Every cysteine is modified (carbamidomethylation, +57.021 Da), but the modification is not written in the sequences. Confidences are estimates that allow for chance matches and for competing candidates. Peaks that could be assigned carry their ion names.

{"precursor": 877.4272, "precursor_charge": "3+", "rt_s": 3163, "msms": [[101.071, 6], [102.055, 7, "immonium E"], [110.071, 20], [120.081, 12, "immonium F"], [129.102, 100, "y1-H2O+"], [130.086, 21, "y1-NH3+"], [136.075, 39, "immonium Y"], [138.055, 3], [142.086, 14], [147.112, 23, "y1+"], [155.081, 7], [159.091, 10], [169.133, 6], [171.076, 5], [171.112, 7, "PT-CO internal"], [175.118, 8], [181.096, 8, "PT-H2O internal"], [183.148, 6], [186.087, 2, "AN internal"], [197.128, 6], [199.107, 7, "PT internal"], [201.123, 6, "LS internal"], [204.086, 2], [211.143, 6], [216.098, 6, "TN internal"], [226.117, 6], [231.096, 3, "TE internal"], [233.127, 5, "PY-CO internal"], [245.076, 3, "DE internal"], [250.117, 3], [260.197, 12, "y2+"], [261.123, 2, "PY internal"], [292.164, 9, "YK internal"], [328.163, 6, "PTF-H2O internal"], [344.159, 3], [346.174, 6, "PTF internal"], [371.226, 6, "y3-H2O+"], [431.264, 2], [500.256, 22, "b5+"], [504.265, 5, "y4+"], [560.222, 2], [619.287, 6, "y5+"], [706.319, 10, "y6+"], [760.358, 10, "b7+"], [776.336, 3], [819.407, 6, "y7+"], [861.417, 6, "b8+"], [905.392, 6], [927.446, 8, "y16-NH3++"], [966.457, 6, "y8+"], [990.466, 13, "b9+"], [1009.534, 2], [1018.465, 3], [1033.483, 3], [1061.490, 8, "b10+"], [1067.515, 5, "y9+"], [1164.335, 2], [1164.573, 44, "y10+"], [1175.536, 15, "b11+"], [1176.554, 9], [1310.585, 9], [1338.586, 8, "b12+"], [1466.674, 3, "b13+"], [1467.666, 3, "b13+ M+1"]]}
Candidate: RGATNPYTEANYKPTFLSDDELK, confident, 99%
Modified residues: none | Elemental formula: C116H176N30O40 | Calculated monoisotopic mass: 2629.2660 Da | Error: -2.4 ppm | Explained intensity: 75% | Bond coverage: 16 of 22 | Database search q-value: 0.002 | Source protein: Basic helix-loop-helix ARNT-like protein 1 (BMAL1, O00327) | Position in protein: 126-148 | Precursor neutral mass: 2629.260 Da

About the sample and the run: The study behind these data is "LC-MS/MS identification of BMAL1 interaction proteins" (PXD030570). Species sampled: Homo sapiens. Proteins were proteolysed with trypsin. Measured on Q Exactive (HCD).